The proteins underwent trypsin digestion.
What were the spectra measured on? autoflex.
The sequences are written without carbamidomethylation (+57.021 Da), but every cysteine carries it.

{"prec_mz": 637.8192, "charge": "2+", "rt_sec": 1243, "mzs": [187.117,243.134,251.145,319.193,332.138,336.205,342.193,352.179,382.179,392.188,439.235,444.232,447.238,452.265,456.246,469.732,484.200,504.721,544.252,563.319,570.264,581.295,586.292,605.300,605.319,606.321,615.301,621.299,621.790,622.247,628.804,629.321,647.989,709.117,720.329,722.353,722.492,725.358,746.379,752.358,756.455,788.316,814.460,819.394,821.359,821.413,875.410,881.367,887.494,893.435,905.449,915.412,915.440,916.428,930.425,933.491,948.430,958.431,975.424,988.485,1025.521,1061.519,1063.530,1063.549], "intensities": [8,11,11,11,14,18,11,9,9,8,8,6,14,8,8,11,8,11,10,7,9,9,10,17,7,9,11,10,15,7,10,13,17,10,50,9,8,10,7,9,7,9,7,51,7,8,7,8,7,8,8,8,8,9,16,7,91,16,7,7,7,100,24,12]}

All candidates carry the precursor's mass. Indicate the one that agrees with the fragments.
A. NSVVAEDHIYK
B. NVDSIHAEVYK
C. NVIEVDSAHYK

C, that is, NVIEVDSAHYK. Matched b and y ions by option: 1 for A, 2 for B and 7 for C.

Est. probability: 0.99
Labelled peaks:
int. IE: 243.134
y3: 447.238
b4: 456.246
y5: 605.300
precursor-H2O++: 628.804
y6: 720.329
y7: 819.394
y8-H2O: 930.425
y8: 948.430
y9: 1061.519